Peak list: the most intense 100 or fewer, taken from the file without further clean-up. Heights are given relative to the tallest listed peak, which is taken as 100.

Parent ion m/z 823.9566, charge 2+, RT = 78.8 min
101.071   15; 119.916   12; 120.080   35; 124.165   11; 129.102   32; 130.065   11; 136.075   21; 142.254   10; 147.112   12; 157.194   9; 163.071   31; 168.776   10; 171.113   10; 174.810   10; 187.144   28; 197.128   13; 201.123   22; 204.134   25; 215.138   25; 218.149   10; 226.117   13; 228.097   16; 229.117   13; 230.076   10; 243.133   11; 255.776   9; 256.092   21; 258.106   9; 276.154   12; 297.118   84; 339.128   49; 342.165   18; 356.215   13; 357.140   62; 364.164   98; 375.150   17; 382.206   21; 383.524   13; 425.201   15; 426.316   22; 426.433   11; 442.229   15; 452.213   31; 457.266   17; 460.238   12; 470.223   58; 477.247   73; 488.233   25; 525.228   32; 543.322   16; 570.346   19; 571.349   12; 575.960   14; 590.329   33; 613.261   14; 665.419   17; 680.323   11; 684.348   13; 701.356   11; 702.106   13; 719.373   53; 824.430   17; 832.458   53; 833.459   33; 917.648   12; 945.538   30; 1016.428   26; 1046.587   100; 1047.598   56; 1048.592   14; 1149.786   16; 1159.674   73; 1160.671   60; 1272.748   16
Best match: DGTTLLTLLEILC[Carbamidomethyl]GK, probability 99%
PTMs: carbamidomethylation on C13
Elemental formula: C72H127N17O24S
Theoretical neutral mass: 1645.8961 Da
Precursor mass error: +1.6 ppm
Intensity explained: 58%
Bond coverage: 11 of 14
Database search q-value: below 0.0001
Protein match: Dystrophin-like (LOC116295253, A0A6P8HTY3)
Location: 57-71
Stretches of unproven order: D1-T4
Ions assigned:
1046.587: y9
364.164: y3
1159.674: y10
477.247: y4
357.140: b4-H2O
1160.671: y10 iso1
470.223: b5-H2O
1047.598: y9 iso1
719.373: y6
832.458: y7
590.329: y5
833.459: y7 iso1
129.102: y1-H2O
945.538: y8
187.144: internal-TL-CO
488.233: b5
215.138: internal-TL
204.134: y2
256.092: b3-H2O
375.150: b4
457.266: internal-TLLE
1272.748: y11
1048.592: y9 iso2
684.348: b7-H2O
197.128: internal-TL-H2O
356.215: internal-LLE
147.112: y1
460.238: a5
701.356: y6-H2O
243.133: internal-LE

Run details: The material is from Actinia fragacea. Experimental condition: material: nematocysts; extract: SDT buffer protein extract, trypsin digest. Cleavage enzyme: trypsin. Data were collected on Q Exactive HF.